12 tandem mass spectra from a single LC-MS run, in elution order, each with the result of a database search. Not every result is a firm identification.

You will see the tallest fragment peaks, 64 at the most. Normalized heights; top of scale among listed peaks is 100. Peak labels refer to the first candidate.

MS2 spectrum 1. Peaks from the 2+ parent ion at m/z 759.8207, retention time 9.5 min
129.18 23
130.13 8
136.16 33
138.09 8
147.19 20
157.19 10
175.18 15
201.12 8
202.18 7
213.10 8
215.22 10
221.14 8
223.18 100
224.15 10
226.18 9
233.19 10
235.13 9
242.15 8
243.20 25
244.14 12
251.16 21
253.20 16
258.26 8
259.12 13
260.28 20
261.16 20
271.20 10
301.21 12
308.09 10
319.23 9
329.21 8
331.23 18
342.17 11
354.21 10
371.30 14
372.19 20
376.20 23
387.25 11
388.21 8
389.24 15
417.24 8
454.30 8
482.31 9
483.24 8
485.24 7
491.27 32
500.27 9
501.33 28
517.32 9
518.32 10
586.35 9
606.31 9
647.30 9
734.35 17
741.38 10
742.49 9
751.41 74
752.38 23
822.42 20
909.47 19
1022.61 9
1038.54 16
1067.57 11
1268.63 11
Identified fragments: 147.19 y1 +K; 261.16 y2 +N; 376.20 y3 +D; 491.27 y4 +D; 822.42 y7 +APY; 909.47 y8 +S; 1067.57 y10 +SA; 606.31 y12++ +GS; 1268.63 y13 +G; 251.16 b2 +SY; 308.09 b3 +G; 129.18 y1-H2O; 243.20 y2-H2O; 734.35 y6-NH3; 233.19 b2-H2O; 223.18 a2; 136.16 imm(Y)
Likeliest peptide: SYGGSSASAPYDDNK
Probability: 0.99
Order not fixed by the main ion series: S1-Y2, G4-S5, S6-A7, A9-Y11

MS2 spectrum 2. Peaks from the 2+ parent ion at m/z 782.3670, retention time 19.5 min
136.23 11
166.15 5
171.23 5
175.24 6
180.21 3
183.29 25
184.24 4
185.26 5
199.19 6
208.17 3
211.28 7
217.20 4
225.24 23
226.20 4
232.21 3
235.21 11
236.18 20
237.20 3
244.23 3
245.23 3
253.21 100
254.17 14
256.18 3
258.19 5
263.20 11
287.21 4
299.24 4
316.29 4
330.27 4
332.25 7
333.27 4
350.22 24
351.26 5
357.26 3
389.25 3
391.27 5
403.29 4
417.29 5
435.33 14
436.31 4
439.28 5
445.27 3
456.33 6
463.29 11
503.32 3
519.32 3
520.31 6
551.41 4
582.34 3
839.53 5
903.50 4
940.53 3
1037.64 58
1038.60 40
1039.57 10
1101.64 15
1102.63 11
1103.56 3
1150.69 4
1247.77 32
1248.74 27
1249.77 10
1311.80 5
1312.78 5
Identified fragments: 175.24 y1 +R; 520.31 y4 +PTM[Oxidation]; 903.50 y7 +GYY; 1101.64 y9 +PT; 551.41 y9++; 1311.80 y11 +PI; 253.21 b2 +DH; 350.22 b3 +P; 463.29 b4 +I; 503.32 y4-NH3; 235.21 b2-H2O; 236.18 b2-NH3; 332.25 b3-H2O; 445.27 b4-H2O; 225.24 a2; 435.33 a4; 136.23 imm(Y); 351.26 b3 13C; 1102.63 y9 13C; 1312.78 y11 13C
Likeliest peptide: DHPIPTGYYPTM[Oxidation]R
Probability: 0.99
Order not fixed by the main ion series: D1-H2, P5-T6, G7-Y9, P10-M12

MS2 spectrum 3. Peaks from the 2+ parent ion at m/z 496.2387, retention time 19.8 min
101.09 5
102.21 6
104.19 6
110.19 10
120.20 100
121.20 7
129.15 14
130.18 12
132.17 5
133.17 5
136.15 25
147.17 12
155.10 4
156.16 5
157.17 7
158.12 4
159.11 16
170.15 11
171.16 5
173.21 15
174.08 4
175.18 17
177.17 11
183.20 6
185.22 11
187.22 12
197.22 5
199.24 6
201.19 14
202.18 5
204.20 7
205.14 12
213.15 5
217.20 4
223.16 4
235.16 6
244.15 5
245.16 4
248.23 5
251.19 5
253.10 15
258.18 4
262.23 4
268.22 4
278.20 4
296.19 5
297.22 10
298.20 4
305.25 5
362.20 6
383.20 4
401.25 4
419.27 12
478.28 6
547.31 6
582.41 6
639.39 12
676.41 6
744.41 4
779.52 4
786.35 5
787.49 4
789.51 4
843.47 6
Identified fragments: 147.17 y1 +K; 204.20 y2 +G; 305.25 y3 +T; 362.20 y4 +G; 419.27 y5 +G; 582.41 y6 +Y; 639.39 y7 +G; 786.35 y8 +F; 843.47 y9 +G; 205.14 b2 +FG; 129.15 y1-H2O; 401.25 y5-H2O; 201.19 y5-H2O++; 177.17 a2; 187.22 b2-H2O or y2-NH3; 136.15 imm(Y)
Likeliest peptide: FGFGYGGTGK as its M+1 isotope
Probability: 0.99
Order not fixed by the main ion series: none

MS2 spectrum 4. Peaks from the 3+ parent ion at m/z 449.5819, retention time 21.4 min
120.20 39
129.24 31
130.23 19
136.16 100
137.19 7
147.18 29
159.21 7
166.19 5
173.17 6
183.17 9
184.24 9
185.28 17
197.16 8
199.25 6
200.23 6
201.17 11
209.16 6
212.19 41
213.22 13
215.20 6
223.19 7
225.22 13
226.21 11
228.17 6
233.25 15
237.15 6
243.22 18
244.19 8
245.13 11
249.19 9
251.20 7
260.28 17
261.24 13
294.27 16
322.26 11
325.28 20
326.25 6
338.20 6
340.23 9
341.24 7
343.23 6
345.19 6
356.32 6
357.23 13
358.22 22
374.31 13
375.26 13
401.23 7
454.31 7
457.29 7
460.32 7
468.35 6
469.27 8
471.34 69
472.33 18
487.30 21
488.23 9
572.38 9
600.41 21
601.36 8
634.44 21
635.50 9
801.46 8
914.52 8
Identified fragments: 147.18 y1 +K; 260.28 y2 +L; 374.31 y3 +N; 471.34 y4 +P; 634.44 y5 +Y; 243.22 b2 +NK; 358.22 b3 +D; 600.41 b5 +EI; 129.24 y1-H2O; 356.32 y3-H2O; 454.31 y4-NH3; 225.22 b2-H2O; 340.23 b3-H2O; 469.27 b4-H2O; 215.20 a2; 357.23 b6++ or y3-NH3; 487.30 b4 or b8++; 136.16 imm(Y); 472.33 y4 13C; 601.36 b5 13C; 635.50 y5 13C
Likeliest peptide: NKDEIIYPNLK
Probability: 0.99
Order not fixed by the main ion series: N1-K2, E4-I5

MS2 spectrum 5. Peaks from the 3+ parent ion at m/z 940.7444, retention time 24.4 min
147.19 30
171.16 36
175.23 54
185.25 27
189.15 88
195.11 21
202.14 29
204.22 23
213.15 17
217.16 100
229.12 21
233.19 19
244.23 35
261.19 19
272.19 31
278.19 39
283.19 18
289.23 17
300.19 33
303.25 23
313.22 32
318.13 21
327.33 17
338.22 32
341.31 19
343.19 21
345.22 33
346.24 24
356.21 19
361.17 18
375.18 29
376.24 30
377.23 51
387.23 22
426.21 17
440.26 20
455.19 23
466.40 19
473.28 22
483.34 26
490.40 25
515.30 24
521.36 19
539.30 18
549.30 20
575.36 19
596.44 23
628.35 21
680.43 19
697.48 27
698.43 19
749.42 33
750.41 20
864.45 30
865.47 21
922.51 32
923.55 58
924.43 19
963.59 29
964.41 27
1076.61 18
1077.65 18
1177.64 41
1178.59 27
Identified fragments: 147.19 y1 +K; 278.19 y2 +M; 204.22 y3++ +E; 521.36 y4 +N; 749.42 y6 +NN; 864.45 y7 +D; 963.59 y8 +V; 1076.61 y9 +I; 1177.64 y10 +T; 217.16 b2 +SE; 318.13 b3 +T; 697.48 b14++; 300.19 b3-H2O; 387.23 b4-H2O; 189.15 a2; 377.23 a4; 261.19 y2-NH3 or y4++; 750.41 y6 13C; 865.47 y7 13C; 1178.59 y10 13C
Likeliest peptide: SETSNSNSEEN[Deamidated]GVGHLTIVDNNNEMK
Probability: 0.45
Alternatives: SETSNSN[Deamidated]SEENGVGHLTIVDNNNEMK (0.10); SETSN[Deamidated]SNSEENGVGHLTIVDNNNEMK (0.10); SETSNSNSEENGVGHLTIVDNN[Deamidated]NEMK (0.10)
Positional isomers that this scan does not fully resolve.

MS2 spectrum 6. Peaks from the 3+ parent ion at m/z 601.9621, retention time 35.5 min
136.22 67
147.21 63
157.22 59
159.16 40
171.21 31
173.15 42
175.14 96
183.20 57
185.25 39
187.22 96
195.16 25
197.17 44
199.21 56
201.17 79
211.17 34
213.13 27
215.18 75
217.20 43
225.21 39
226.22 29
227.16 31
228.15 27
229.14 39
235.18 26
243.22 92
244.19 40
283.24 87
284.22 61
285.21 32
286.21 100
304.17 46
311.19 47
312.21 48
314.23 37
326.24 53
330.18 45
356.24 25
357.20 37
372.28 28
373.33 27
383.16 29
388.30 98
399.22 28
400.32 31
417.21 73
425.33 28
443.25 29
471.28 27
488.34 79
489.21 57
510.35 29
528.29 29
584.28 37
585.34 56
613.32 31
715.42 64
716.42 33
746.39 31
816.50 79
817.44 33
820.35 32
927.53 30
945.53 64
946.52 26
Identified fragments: 488.34 y4; 715.42 y6 +LN; 816.50 y7 +T; 945.53 y8 +E; 304.17 b3 +SSE; 746.39 b7; 471.28 y4-NH3; 528.29 b5-H2O; 147.21 a2; 175.14 y1 or b2; 399.22 b4-H2O or y3-H2O; 417.21 b4 or y3; 716.42 y6 13C; 817.44 y7 13C; 946.52 y8 13C
Likeliest peptide: SSELEAEIETLNANQR
Probability: 0.99
Order not fixed by the main ion series: S1-E3, L4-E7, L11-N12, A13-R16

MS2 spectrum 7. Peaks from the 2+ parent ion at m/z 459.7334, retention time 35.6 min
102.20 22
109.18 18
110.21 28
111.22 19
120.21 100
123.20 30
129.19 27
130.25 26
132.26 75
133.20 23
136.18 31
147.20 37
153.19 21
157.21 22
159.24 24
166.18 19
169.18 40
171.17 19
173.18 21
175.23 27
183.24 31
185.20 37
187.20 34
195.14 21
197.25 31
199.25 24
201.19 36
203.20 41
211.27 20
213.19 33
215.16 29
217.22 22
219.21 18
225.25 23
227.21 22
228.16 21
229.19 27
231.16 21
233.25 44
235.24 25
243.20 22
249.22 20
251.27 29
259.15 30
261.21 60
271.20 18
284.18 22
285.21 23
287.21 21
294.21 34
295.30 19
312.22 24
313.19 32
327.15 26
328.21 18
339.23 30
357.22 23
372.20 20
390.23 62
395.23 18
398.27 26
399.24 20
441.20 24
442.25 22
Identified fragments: 132.26 y1 +L; 203.20 y2 +A; 261.21 b2 +ME; 390.23 b3 +E; 185.20 y2-H2O; 243.20 b2-H2O; 372.20 b3-H2O; 233.25 a2
Likeliest peptide: MEELNVAL
Probability: 0.40

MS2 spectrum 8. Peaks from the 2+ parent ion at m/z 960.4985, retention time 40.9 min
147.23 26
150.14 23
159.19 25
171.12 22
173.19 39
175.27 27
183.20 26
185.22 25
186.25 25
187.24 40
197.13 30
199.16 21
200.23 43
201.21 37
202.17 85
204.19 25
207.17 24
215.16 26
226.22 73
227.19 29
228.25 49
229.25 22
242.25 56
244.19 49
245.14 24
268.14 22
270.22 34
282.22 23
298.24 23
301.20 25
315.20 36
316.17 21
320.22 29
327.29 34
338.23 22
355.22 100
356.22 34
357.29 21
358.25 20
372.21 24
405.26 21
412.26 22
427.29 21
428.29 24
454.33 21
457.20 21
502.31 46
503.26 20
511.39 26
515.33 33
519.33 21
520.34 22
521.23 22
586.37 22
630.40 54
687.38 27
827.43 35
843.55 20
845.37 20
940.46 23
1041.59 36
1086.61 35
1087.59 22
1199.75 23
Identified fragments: 150.14 y1 +M; 207.17 y2 +G; 320.22 y3 +L; 521.23 y5 +SN; 242.25 b2 +LK; 1086.61 b10; 1199.75 b11 +I; 843.55 a7; 1087.59 b10 13C
Likeliest peptide: LKPQEFQGGTITVSNLGM
Probability: 0.85
Order not fixed by the main ion series: L1-K2, P3-T10, T12-V13, S14-N15

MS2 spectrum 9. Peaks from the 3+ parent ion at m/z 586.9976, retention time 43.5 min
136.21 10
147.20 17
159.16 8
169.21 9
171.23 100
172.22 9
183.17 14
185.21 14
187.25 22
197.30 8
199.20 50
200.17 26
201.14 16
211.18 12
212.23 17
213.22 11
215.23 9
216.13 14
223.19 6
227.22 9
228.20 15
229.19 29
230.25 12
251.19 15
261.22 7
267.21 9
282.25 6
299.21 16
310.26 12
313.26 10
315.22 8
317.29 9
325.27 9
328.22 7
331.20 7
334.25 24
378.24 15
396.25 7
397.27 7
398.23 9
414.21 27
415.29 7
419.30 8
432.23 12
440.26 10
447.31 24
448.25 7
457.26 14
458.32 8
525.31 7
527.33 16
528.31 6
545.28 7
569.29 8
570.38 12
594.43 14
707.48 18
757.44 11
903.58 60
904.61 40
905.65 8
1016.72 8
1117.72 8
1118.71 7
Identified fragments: 147.20 y1 +K; 310.26 y2 +Y; 457.26 y3 +F; 229.19 y3++; 570.38 y4 +I; 707.48 y5 +H; 903.58 y7 +PV; 1016.72 y8 +I; 1117.72 y9 +T; 199.20 b2 +VV; 440.26 y3-NH3; 171.23 a2; 136.21 imm(Y); 904.61 y7 13C; 1118.71 y9 13C
Likeliest peptide: VVIDSQTIPVHIFYK
Probability: 0.99
Order not fixed by the main ion series: I3-Q6, P9-V10

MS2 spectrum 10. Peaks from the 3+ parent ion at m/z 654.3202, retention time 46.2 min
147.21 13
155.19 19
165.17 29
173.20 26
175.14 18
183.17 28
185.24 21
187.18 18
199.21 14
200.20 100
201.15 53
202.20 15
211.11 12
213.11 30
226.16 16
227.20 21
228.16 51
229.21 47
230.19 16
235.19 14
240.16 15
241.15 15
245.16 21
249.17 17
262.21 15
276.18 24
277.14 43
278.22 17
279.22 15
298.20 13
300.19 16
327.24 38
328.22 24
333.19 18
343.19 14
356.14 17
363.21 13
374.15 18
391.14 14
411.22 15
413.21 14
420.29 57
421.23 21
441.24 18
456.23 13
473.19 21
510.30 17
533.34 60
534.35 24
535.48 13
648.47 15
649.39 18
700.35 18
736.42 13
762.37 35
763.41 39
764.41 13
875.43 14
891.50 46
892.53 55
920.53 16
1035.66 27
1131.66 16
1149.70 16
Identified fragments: 175.14 y1 +R; 262.21 y2 +S; 333.19 y3 +A; 420.29 y4 +S; 533.34 y5 +L; 762.37 y7 +ND; 891.50 y8 +E; 228.16 b2 +NL; 327.24 b3 +V; 456.23 b4 +E; 700.35 b6 +ED; 245.16 y2-NH3; 200.20 a2; 421.23 y4 13C; 534.35 y5 13C
Likeliest peptide: NLVEEDIGTVENDLSASR
Probability: 0.99
Order not fixed by the main ion series: N1-L2, E5-D6, I7-V10, N12-D13

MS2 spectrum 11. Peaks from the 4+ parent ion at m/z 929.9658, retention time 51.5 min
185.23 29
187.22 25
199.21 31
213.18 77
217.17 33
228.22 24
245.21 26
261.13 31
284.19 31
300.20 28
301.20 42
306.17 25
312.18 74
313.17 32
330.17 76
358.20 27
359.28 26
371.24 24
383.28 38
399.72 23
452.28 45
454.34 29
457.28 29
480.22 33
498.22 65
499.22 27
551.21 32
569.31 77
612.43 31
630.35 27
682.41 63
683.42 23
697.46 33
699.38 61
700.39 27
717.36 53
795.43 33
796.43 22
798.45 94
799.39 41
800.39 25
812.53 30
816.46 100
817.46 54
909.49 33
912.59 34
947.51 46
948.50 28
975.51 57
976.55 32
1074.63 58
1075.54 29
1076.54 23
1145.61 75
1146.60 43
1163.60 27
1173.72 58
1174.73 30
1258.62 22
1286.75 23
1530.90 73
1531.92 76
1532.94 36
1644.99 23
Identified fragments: 199.21 y3++ +HLK; 454.34 y4 +G; 697.46 y6 +EN; 812.53 y7 +D; 975.51 y8 +Y; 1074.63 y9 +V; 1173.72 y10 +V; 1286.75 y11 +L; 1530.90 y13 +PF; 1644.99 y14 +N; 301.20 b2 +HY; 630.35 b5 +ESL; 717.36 b6 +S; 816.46 b7 +V; 947.51 b8 +M; 1163.60 b10 +ES; 699.38 b6-H2O; 798.45 b7-H2O; 399.72 b7-H2O++; 1145.61 b10-H2O; 1258.62 b11-H2O; 700.39 b6-H2O 13C; 799.39 b7-H2O 13C; 817.46 b7 13C; 948.50 b8 13C; 976.55 y8 13C; 1075.54 y9 13C; 1146.60 b10-H2O 13C; 1174.73 y10 13C; 1531.92 y13 13C
Likeliest peptide: HYESLSVMESIPDVADAILNPFLVVYDENGHLK as its M+2 isotope
Probability: 0.98
Order not fixed by the main ion series: H1-Y2, E3-L5, E9-S10, I11-L19, P21-F22, E28-N29, H31-K33

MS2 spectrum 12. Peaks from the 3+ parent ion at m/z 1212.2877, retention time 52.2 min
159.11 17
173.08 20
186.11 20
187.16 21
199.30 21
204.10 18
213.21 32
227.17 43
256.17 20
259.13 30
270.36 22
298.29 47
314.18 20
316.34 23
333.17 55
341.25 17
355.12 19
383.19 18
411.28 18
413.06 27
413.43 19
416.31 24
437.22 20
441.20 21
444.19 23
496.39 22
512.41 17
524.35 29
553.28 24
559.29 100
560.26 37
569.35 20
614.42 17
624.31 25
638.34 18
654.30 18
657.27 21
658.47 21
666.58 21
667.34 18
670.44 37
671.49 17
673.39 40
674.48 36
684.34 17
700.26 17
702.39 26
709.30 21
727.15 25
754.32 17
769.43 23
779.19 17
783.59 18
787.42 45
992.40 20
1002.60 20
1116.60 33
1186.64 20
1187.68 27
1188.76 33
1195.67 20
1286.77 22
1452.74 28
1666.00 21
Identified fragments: 333.17 y2 +WK; 673.39 y5 +NPE; 1002.60 y8 +DLT; 1186.64 y10 +AI; 259.13 b2 +EE; 787.42 b7; 670.44 b13++; 1452.74 b14 +L; 727.15 b14++; 783.59 b15++ +I; 657.27 b6-NH3; 769.43 b7-H2O; 444.19 y3-H2O or y7++; 559.29 y4 or b5; 159.11 imm(W)
Likeliest peptide: EEDGKDIPASPEALIVLAEEEIVAIDLTNPEWK as its M+1 isotope
Probability: 0.90
Order not fixed by the main ion series: D3-I7, P8-A13, V16-V23, A24-I25, D26-T28, N29-E31, W32-K33

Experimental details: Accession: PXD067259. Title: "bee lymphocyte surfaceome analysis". Sampled organism(s): Apis mellifera. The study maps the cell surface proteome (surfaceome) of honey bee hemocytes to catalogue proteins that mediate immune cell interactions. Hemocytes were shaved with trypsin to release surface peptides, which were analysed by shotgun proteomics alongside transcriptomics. The protease used was trypsin. MS instrument: Orbitrap Exploris 240 | fragmentation: HCD. Low-resolution MS/MS; allow 0.5 m/z on fragment masses.